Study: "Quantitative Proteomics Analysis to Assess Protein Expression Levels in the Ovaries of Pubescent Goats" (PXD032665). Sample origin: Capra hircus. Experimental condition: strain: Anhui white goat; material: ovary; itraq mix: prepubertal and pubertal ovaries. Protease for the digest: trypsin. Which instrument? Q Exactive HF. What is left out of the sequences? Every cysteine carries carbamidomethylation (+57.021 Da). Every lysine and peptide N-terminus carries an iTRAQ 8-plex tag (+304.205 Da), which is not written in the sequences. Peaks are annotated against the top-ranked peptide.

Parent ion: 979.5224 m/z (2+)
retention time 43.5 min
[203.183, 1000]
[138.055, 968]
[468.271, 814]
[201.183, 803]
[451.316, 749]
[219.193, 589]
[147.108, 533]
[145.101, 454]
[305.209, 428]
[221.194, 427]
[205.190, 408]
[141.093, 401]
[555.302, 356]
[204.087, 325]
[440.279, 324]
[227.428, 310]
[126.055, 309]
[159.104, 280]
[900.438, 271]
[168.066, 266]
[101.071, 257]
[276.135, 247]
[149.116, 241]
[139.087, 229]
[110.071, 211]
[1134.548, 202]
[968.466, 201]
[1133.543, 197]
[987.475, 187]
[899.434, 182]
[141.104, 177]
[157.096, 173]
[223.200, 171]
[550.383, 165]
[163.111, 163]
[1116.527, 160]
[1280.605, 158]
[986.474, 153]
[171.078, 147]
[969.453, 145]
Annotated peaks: 468.271 b1, 451.316 y1, 305.209 whole tag, 555.302 b2, 440.279 a1, 101.071 imm(Q), 1134.548 b7 isotope, 968.466 b6-H2O, 1133.543 b7, 987.475 b6 isotope, 899.434 b5, 550.383 y2, 1116.527 b7-NH3, 1280.605 b8, 986.474 b6, 969.453 b6-NH3
Top candidate: YSTQDSFFQVK [0.99]
Chemical formula: C76[13C]14H136N20[15N]2O26 | Monoisotopic mass: 1957.0407 Da | Matched intensity: 34% | Bonds covered: 8 of 10 | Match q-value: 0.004 | Order taken from the database: T3-D5